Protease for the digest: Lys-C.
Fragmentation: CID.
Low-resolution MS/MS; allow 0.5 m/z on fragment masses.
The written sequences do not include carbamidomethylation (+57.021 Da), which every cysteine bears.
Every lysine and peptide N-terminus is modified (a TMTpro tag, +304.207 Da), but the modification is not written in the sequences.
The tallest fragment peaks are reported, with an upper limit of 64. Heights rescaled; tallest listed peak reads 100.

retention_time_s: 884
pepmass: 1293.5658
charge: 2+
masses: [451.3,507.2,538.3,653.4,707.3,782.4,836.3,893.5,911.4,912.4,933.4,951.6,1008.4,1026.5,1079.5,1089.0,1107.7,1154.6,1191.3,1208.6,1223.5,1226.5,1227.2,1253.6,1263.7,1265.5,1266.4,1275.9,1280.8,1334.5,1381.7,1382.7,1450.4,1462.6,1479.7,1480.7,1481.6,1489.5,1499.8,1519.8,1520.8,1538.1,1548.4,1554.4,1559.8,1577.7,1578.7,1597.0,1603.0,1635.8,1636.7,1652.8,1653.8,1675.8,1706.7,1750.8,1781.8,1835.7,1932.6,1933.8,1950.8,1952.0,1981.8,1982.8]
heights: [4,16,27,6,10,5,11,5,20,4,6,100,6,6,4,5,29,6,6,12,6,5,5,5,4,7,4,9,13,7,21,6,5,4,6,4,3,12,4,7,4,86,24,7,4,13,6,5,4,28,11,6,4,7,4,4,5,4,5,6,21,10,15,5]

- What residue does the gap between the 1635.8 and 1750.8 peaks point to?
  It works out to 115.0, which fits aspartate (D) (residue mass 115.0).

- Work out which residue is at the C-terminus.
  Residue: lysine (K).

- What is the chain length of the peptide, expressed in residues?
  Residues: 18.

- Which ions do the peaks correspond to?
  y1 +K	451.3
y2 +S	538.3
y3 +D	653.4
y4 +E	782.4
y5 +E	911.4
y6 +D	1026.5
y7 +Q	1154.6
y10 +TGS[+79.9663]	1479.7
y12 +GV	1635.8
y13 +D	1750.8
b2 +SD	507.2
b4 +AE	707.3
b5 +E	836.3
b6 +D	951.6
b8 +GV	1107.7
b9 +T	1208.6
b10 +G	1265.5
b13 +S[+79.9663]QD	1675.8
y5-H2O	893.5
y8-H3PO4	1223.5
y9-H3PO4	1280.8
y10-H3PO4	1381.7
y13-H3PO4	1652.8
y14-H3PO4	1781.8
y16-H3PO4	1981.8
b6-H2O	933.4
b11-H3PO4	1334.5
b13-H3PO4	1577.7
b14-H3PO4	1706.7
b15-H3PO4	1835.7
b16-H3PO4	1950.8
a8	1079.5
y5 iso1	912.4
b10 iso1	1266.4
y10-H3PO4 iso1	1382.7
y12 iso1	1636.7
y13-H3PO4 iso1	1653.8
b16-H3PO4 iso1	1952.0
y16-H3PO4 iso1	1982.8

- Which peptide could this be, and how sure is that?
  SDAEEDGVTGS[+79.9663]QDEEDSK, 0.99